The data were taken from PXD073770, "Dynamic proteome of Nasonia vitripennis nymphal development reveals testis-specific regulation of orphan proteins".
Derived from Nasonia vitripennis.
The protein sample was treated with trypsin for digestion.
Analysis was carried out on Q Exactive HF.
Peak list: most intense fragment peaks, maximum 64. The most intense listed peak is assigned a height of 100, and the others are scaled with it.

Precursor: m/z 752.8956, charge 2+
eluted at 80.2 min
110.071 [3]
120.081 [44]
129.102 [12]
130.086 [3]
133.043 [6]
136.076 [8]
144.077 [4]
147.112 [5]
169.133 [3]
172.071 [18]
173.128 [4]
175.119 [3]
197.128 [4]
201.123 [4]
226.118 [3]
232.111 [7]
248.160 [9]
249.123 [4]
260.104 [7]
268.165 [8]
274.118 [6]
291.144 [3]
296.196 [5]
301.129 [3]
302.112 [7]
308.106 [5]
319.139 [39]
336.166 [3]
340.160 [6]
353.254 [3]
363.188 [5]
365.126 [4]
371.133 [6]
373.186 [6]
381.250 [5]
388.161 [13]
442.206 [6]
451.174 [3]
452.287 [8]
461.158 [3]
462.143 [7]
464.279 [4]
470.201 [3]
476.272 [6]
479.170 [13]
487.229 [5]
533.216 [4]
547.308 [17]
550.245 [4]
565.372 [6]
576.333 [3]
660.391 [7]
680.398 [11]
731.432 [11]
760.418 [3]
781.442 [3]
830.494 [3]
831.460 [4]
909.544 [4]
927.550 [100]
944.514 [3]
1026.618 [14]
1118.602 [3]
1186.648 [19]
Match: NGFC(cam)VPVAIALDTK - confident, 99%
Formula: C67H109N17O20S
Explained intensity: 78%
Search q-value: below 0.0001
Observed mass: 1503.777 Da
Residues the ladder does not order: N1-G2
Marked peaks:
110.071 [3] ?
120.081 [44] immonium F
129.102 [12] y1-H2O+
130.086 [3] y1-NH3+
133.043 [6] immonium C(cam)
136.076 [8] ?
144.077 [4] a2+
147.112 [5] y1+
169.133 [3] internal VP-CO
172.071 [18] b2+
173.128 [4] ?
175.119 [3] ?
197.128 [4] internal VP
201.123 [4] ?
226.118 [3] ?
232.111 [7] internal C(cam)V-CO
248.160 [9] y2+
249.123 [4] ?
260.104 [7] internal C(cam)V
268.165 [8] internal PVA
274.118 [6] ?
291.144 [3] a3+
296.196 [5] internal VPV
301.129 [3] b3-H2O+
302.112 [7] b3-NH3+
308.106 [5] internal FC(cam)
319.139 [39] b3+
336.166 [3] ?
340.160 [6] ?
353.254 [3] ?
363.188 [5] y3+
365.126 [4] internal GFC(cam)
371.133 [6] ?
373.186 [6] ?
381.250 [5] internal PVAI
388.161 [13] ?
442.206 [6] ?
451.174 [3] a4+
452.287 [8] internal PVAIA
461.158 [3] b4-H2O+
462.143 [7] b4-NH3+
464.279 [4] y9++
470.201 [3] ?
476.272 [6] y4+
479.170 [13] b4+
487.229 [5] ?
533.216 [4] ?
547.308 [17] y5+
550.245 [4] ?
565.372 [6] internal PVAIAL
576.333 [3] ?
660.391 [7] y6+
680.398 [11] ?
731.432 [11] y7+
760.418 [3] ?
781.442 [3] ?
830.494 [3] y8+
831.460 [4] ?
909.544 [4] y9-H2O+
927.550 [100] y9+
944.514 [3] ?
1026.618 [14] y10+
1118.602 [3] ?
1186.648 [19] y11+